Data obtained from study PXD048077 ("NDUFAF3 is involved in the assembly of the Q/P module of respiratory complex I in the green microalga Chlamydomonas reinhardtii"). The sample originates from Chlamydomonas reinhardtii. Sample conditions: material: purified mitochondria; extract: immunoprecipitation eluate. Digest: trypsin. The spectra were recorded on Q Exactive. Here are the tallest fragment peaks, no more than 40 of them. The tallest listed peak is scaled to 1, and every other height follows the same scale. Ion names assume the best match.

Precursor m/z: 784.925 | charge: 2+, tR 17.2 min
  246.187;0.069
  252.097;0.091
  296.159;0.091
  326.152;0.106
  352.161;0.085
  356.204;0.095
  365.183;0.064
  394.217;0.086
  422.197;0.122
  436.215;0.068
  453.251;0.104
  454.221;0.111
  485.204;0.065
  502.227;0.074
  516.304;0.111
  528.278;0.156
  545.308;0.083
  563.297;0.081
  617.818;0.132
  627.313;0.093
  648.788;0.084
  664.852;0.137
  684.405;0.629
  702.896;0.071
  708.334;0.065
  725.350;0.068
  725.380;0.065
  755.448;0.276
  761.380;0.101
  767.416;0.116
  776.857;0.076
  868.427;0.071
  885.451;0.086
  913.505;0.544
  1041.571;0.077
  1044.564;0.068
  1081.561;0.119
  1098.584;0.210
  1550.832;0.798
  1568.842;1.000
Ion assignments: 516.304 = y6; 684.405 = y8 +PA; 755.448 = y9 +A; 913.505 = y11 +SA; 1041.571 = y12 +Q; 1098.584 = y13 +G; 528.278 = b6; 885.451 = b10; 1081.561 = y13-NH3; 296.159 = b3-NH3; 453.251 = b5-H2O; 454.221 = b5-NH3; 725.350 = b8-H2O; 868.427 = b10-NH3; 1568.842 = precursor
Rank 1: QLASAGQSAAPAAAGAVK
Probability correct: 90%
Could also be: n/a
Modifications: none | Formula: C66H113N21O23 | Explained intensity: 56% | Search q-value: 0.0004 | Order not fixed by the main ion series: Q1-A5, S8-A9, P11-A12, A13-K18